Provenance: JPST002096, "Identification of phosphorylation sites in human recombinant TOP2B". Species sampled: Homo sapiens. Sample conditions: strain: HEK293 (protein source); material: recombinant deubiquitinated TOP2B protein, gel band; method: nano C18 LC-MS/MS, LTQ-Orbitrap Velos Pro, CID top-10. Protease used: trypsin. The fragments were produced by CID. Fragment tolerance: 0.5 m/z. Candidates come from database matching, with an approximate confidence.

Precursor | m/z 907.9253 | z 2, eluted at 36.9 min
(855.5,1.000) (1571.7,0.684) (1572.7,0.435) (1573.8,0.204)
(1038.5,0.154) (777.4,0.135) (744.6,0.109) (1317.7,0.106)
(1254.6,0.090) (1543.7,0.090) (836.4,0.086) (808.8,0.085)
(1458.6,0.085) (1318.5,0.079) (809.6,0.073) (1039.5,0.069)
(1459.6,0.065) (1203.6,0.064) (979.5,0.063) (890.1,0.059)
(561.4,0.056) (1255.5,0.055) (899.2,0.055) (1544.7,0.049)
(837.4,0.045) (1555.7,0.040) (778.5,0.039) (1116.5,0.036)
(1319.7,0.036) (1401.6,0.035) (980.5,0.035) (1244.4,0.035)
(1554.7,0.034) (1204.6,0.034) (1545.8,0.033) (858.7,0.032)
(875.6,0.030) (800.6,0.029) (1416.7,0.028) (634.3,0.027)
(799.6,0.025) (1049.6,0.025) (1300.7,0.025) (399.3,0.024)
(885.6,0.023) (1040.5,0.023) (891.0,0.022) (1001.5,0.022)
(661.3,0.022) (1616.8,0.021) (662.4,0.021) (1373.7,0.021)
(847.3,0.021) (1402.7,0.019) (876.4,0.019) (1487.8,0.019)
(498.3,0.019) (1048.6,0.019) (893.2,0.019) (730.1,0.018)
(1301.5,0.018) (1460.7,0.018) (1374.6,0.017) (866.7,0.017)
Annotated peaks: 561.4 = y5+, 777.4 = y7+ +SE, 979.5 = y9+ +SD, 1116.5 = y10+ +D[Cation:Na], 1203.6 = y11+ +S, 1317.7 = y12+ +N, 1416.7 = y13+ +V, 744.6 = y14++ +A, 1616.8 = y15+ +E, 808.8 = y15++, 399.3 = b4+, 836.4 = b8+, 1038.5 = b10+ +SD, 1254.6 = b12+ +SE, 1401.6 = b13+ +F, 1458.6 = b14+ +G, 1571.7 = b15+ +I, 1300.7 = y12-NH3+, 1554.7 = b15-NH3+, 1373.7 = a13+, 1543.7 = a15+, 778.5 = y7+ M+1, 837.4 = b8+ M+1, 980.5 = y9+ M+1, 1039.5 = b10+ M+1, 1204.6 = y11+ M+1, 1255.5 = b12+ M+1, 1301.5 = y12-NH3+ M+1, 1318.5 = y12+ M+1, 1402.7 = b13+ M+1, 1459.6 = b14+ M+1, 1555.7 = b15-NH3+ M+1, 1572.7 = b15+ M+1
Possible peptides: {"VVEAVNSDSDSEFGIPK and a sodium ion in place of a proton (+21.982 Da), position not fixed by the fragments": 0.90}